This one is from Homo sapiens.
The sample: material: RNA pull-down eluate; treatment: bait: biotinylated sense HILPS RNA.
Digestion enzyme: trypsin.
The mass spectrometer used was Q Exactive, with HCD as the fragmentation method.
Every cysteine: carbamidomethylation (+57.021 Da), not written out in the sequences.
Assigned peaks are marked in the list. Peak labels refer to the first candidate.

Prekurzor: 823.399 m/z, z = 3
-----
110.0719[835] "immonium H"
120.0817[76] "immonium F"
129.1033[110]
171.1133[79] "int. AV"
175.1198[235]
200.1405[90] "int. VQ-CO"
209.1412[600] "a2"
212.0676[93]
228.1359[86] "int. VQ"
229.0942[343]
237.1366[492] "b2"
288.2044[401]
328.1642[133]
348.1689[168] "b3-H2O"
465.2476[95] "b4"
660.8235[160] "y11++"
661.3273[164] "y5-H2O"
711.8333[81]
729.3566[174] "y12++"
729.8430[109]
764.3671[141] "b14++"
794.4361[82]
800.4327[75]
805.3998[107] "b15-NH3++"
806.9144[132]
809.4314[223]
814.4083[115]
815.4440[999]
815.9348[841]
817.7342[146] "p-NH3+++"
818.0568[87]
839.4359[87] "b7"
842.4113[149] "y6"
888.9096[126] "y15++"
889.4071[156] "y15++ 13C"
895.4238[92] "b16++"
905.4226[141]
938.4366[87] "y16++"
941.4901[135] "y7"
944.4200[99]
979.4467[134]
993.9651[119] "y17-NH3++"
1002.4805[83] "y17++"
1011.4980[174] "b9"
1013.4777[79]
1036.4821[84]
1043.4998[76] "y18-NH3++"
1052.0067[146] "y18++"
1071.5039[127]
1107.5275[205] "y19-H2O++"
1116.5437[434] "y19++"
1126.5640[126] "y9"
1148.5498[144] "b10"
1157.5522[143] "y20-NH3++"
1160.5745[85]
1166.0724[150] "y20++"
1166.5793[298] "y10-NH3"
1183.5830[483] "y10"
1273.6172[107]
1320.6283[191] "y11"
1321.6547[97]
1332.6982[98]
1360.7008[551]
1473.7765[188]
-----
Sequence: HVEVQVFGDHHGNAVYLFERD
Probability: 0.99
Mods: none | Theoretical neutral mass: 2467.1669 Da | Intensity explained: 55% | From protein: Methylcrotonoyl-CoA carboxylase subunit alpha, mitochondrial (MCCC1, Q96RQ3) | Species: Homo sapiens | Observed mass: 2467.175 Da | Peptide ends: one end was not made by the enzyme